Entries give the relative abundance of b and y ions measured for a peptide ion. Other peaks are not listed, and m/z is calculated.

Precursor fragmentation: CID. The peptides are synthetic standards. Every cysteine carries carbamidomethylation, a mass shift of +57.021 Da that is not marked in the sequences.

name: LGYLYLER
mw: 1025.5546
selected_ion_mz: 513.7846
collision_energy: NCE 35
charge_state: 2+
mz_array: [171.113,175.119,304.162,334.176,417.246,428.732,447.260,457.243,580.309,610.324,693.393,723.408,852.450,856.456,913.478]
intensity_array: [5,4,11,35,30,34,27,2,100,17,42,7,5,22,15]
ion: ["b2","y1","y2","b3","y3","y6(2+)","b4","y7(2+)","y4","b5","y5","b6","b7","y6","y7"]

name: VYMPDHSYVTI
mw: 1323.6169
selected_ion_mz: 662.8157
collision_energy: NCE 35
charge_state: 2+
mz_array: [233.150,263.139,332.218,394.180,466.230,491.232,495.281,497.210,531.750,546.745,582.313,597.268,606.259,613.282,719.372,743.318,830.350,931.452,993.413,1062.492,1092.482,1193.530]
intensity_array: [36,34,6,12,3,1,2,3,31,14,1,94,5,6,3,3,5,70,21,34,100,14]
ion: ["y2","b2","y3","b3","y8(2+)","b4","y4","b8(2+)","y9(2+)","b9(2+)","y5","b10(2+)","b5","y10(2+)","y6","b6","b7","y8","b8","y9","b9","b10"]

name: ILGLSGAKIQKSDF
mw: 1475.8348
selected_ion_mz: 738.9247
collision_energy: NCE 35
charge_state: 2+
mz_array: [227.175,281.113,284.197,368.145,397.281,433.243,468.761,484.313,496.240,497.272,540.788,541.334,555.356,597.330,598.872,612.372,624.299,625.841,656.385,682.383,853.551,865.478,936.515,981.609,993.536,1080.568,1109.704,1193.652,1250.674,1311.763]
intensity_array: [4,1,15,5,4,3,2,4,21,6,8,5,10,19,33,7,16,100,85,37,21,15,13,30,27,48,16,3,17,2]
ion: ["b2","y2","b3","y3","b4","y7(2+)","y8(2+)","b5","y4","y9(2+)","y10(2+)","b6","b11(2+)","y11(2+)","b12(2+)","b7","y5","y12(2+)","b13(2+)","y13(2+)","b9","y7","y8","b10","y9","y10","b11","y11","y12","b13"]

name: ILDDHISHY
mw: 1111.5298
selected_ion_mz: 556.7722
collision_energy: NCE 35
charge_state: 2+
mz_array: [182.081,227.175,297.648,319.140,328.661,342.202,386.175,397.706,406.172,443.688,457.229,466.235,500.230,519.256,594.288,656.315,707.372,771.342,794.404,886.369,931.463,999.453]
intensity_array: [11,21,2,28,12,9,8,2,21,63,45,83,65,19,13,25,16,20,13,100,23,12]
ion: ["y1","b2","b5(2+)","y2","y5(2+)","b3","y6(2+)","b7(2+)","y3","y7(2+)","b4","b8(2+)","y8(2+)","y4","b5","y5","b6","y6","b7","y7","b8","y8"]

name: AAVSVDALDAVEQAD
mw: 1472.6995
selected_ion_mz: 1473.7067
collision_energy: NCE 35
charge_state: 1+
mz_array: [543.277,614.314,632.289,727.398,747.316,842.425,860.400,913.463,931.437,1012.531,1046.464,1141.573,1145.532,1232.564,1269.632,1331.633,1340.669]
intensity_array: [2,5,1,15,2,16,4,41,3,47,3,26,1,3,37,3,100]
ion: ["b6","b7","y6","b8","y7","b9","y8","b10","y9","b11","y10","b12","y11","y12","b13","y13","b14"]

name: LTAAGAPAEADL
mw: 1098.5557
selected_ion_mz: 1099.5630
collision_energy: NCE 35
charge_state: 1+
mz_array: [485.272,582.325,615.298,653.362,686.336,743.357,782.404,814.394,853.441,885.431,968.468,986.479]
intensity_array: [3,1,100,5,9,13,18,15,15,14,33,2]
ion: ["b6","b7","y6","b8","y7","y8","b9","y9","b10","y10","b11","y11"]

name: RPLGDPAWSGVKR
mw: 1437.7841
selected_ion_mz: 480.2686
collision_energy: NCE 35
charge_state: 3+
mz_array: [175.119,201.645,230.156,254.161,270.150,273.672,303.214,318.677,354.195,367.245,402.282,424.267,447.235,450.756,459.304,490.751,536.780,539.294,546.336,568.796,593.322,632.844,636.346,641.849,707.383,732.415,803.452,893.463,900.505]
intensity_array: [6,2,3,1,1,12,3,12,5,31,7,4,20,100,31,4,1,98,64,2,1,2,6,11,55,30,4,4,1]
ion: ["y1","y3(2+)","y4(2+)","b2","b5(2+)","y5(2+)","y2","b6(2+)","b7(2+)","b3","y3","b4","b8(2+)","y8(2+)","y4","b9(2+)","y10(2+)","b5","y5","b11(2+)","y11(2+)","b12(2+)","b6","y12(2+)","b7","y6","y7","b8","y8"]

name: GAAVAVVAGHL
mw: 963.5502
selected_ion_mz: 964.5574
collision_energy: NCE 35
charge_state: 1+
mz_array: [326.182,370.208,397.219,469.277,496.288,568.345,595.356,639.382,666.393,696.404,765.462,833.463,836.499]
intensity_array: [3,4,14,10,16,12,9,14,13,14,6,100,6]
ion: ["y3","b5","y4","b6","y5","b7","y6","b8","y7","b9","y8","b10","y9"]

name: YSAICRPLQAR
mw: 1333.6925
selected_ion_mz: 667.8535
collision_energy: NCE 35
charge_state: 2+
mz_array: [246.156,251.103,322.140,370.730,374.215,435.224,450.745,487.299,507.287,542.806,545.279,580.798,584.352,586.322,595.254,740.453,751.356,848.408,900.483,961.492,1089.551,1160.588]
intensity_array: [4,4,9,2,5,4,3,4,6,13,2,3,100,9,2,3,37,2,4,11,17,33]
ion: ["y2","b2","b3","y6(2+)","y3","b4","y7(2+)","y4","y8(2+)","y9(2+)","b9(2+)","b10(2+)","y5","y10(2+)","b5","y6","b6","b7","y7","b8","b9","b10"]

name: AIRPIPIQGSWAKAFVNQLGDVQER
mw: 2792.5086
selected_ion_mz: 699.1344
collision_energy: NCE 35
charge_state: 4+
mz_array: [304.162,324.713,341.230,381.255,408.714,432.220,445.285,472.743,473.795,497.293,517.311,529.765,531.289,546.316,551.366,579.299,587.641,610.351,616.651,617.353,646.315,648.419,660.039,678.345,688.352,703.337,709.917,716.039,716.741,745.436,748.390,752.399,755.083,761.503,787.918,816.421,818.970,830.792,868.504,870.470,873.806,880.958,889.562,908.164,924.474,925.525,944.480,946.583,952.984,989.555,1017.014,1033.615,1046.097,1058.522,1132.121]
intensity_array: [4,5,2,2,9,12,14,2,7,2,9,7,52,2,11,8,7,15,3,23,35,5,60,8,6,2,2,8,10,14,3,4,12,14,20,29,40,2,51,2,7,8,4,1,4,9,9,4,13,100,2,3,3,1,4]
ion: ["y2","b6(2+)","b3","b7(2+)","y7(2+)","y3","b8(2+)","y8(2+)","b9(2+)","b14(3+)","b10(2+)","y9(2+)","y4","b15(3+)","b5","y10(2+)","y15(3+)","b11(2+)","y16(3+)","b17(3+)","y5","b6","b18(3+)","y18(3+)","y12(2+)","y6","b13(2+)","y19(3+)","b20(3+)","b14(2+)","y20(3+)","y13(2+)","b21(3+)","b7","y14(2+)","y7","b15(2+)","b23(3+)","b16(2+)","y23(3+)","b24(3+)","y15(2+)","b8","y24(3+)","y16(2+)","b17(2+)","y8","b9","y17(2+)","b18(2+)","y18(2+)","b10","b19(2+)","y9","b21(2+)"]

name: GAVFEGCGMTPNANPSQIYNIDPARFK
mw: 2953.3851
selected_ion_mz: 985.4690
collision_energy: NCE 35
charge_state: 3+
mz_array: [423.745,480.767,504.245,521.319,561.267,562.298,618.372,682.870,721.297,726.386,733.399,774.912,778.319,831.934,846.483,867.452,909.359,960.526,973.000,1010.407,1023.524,1089.044,1117.555,1123.589,1197.570,1221.503,1226.081,1236.674,1290.602,1292.540,1331.113,1364.732,1404.647,1406.583,1413.671,1449.189,1451.764,1548.817,1718.726,1831.810]
intensity_array: [1,2,6,1,5,7,19,4,6,3,11,27,4,24,3,9,53,7,88,19,73,23,68,5,34,2,100,3,45,8,3,27,3,6,5,2,1,2,1,3]
ion: ["y7(2+)","y8(2+)","b5","y4","b6","y9(2+)","y5","y11(2+)","b7","y12(2+)","y6","y13(2+)","b8","y14(2+)","y7","y15(2+)","b9","y8","y17(2+)","b10","y18(2+)","y19(2+)","y20(2+)","y9","y21(2+)","b12","y22(2+)","y10","y23(2+)","b13","b25(2+)","y11","b26(2+)","b14","y25(2+)","y26(2+)","y12","y13","b17","b18"]

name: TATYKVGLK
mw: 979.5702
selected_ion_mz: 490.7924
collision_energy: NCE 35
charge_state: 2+
mz_array: [147.113,173.092,260.197,274.140,317.218,354.226,404.750,416.287,417.740,437.203,440.269,544.382,565.298,664.366,707.445,721.388,808.493,834.472,879.530]
intensity_array: [3,14,2,6,6,1,100,10,6,3,15,15,3,5,27,2,55,10,2]
ion: ["y1","b2","y2","b3","y3","y6(2+)","y7(2+)","y4","b8(2+)","b4","y8(2+)","y5","b5","b6","y6","b7","y7","b8","y8"]